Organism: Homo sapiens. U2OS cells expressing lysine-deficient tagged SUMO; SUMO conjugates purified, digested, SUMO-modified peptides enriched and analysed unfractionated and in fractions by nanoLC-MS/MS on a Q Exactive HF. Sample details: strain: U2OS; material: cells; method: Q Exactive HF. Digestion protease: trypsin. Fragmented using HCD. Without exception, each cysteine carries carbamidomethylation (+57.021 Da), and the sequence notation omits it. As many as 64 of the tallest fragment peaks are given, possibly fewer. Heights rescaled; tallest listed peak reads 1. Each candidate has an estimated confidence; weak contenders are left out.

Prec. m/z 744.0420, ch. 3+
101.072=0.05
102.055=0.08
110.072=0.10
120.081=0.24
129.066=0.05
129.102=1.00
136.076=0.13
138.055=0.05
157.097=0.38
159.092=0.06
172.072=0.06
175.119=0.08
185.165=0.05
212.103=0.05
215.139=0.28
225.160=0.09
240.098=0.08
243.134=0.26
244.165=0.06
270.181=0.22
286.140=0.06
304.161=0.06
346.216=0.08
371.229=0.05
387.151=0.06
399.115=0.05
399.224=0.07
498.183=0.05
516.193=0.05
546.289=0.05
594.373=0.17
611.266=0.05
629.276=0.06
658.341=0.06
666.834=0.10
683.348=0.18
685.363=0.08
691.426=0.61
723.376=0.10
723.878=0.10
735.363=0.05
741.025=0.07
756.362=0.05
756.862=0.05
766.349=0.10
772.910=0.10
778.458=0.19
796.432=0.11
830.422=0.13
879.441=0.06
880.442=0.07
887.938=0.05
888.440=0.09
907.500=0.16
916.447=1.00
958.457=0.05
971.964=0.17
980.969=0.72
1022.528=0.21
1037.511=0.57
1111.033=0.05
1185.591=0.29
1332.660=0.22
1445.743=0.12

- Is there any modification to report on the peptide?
  None to report.

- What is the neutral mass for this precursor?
  By the relation M = (m/z − 1.00728) × 3, M is 2229.104 Da.

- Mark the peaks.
  102.055 immonium E, 120.081 immonium F, 129.102 a2, 136.076 immonium Y, 157.097 b2, 215.139 LE-CO internal, 243.134 LE internal, 244.165 y2, 270.181 b3, 346.216 y6(2+), 371.229 a4, 387.151 GDDV internal, 399.224 b4, 594.373 y5, 666.834 y11(2+), 691.426 y6, 723.376 y12(2+), 723.878 y12(2+) 13C, 772.910 y13(2+), 778.458 y7, 830.422 y14(2+), 880.442 b9-H2O, 887.938 y15(2+), 888.440 y15(2+) 13C, 907.500 y8, 916.447 y16(2+), 971.964 y17-H2O(2+), 980.969 y17(2+), 1022.528 y9, 1037.511 y18(2+), 1185.591 y10, 1332.660 y11, 1445.743 y12

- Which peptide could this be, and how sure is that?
  GVLEGDDVLFYDESPPPRPK (prob. 0.99)

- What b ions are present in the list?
  b2, b3 and b4.

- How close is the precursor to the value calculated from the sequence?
  m/z (calc) = 744.0391; error = +3.9 ppm.

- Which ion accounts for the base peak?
  m/z 129.102 is labelled a2, which refers to the first 2 residues (GV), charge 1+, minus CO.